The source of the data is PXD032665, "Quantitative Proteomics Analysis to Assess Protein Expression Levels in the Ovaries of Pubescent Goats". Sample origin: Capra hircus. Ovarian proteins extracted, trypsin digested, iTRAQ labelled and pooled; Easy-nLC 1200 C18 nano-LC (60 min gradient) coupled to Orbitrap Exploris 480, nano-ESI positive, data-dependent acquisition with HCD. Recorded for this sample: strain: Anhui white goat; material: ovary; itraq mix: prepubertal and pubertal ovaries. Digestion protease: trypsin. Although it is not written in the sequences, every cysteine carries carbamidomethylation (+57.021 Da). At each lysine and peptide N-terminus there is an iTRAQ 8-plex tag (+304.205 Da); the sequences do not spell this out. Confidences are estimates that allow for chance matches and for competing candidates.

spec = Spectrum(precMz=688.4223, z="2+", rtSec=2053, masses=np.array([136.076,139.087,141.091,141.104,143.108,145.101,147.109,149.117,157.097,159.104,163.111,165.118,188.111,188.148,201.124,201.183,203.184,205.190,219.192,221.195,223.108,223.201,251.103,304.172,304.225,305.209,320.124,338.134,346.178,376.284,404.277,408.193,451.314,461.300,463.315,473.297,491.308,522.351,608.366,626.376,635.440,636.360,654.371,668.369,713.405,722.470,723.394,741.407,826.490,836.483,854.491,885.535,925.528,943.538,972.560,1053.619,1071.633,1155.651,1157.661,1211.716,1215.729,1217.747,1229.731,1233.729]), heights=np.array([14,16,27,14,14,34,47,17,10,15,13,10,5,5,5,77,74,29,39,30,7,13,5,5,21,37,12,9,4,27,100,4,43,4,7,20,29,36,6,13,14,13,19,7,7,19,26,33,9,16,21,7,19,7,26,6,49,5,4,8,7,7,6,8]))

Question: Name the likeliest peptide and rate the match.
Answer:
1. VSYSLAK, 99%

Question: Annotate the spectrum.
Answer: b1 = 404.277 | y1 = 451.314 | intact tag = 305.209 | y2 = 522.351 | b4 = 741.407 | b2 = 491.308 | a1 = 376.284 | y6 = 972.560 | b4-H2O = 723.394 | b5 = 854.491 | b2-H2O = 473.297 | b3 = 654.371 | b6 = 925.528 | y4 = 722.470 | b5-H2O = 836.483 | y3 = 635.440 | immonium Y = 136.076 | b3-H2O = 636.360 | a3 = 626.376 | SYS-H2O internal = 320.124 | a5 = 826.490 | SYS internal = 338.134 | a2 = 463.315 | y5 = 885.535 | SY-CO internal = 223.108 | a4 = 713.405 | SY internal = 251.103 | SL internal = 201.124

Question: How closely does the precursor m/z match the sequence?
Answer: Theory gives m/z 688.4239; the error is then -2.3 ppm.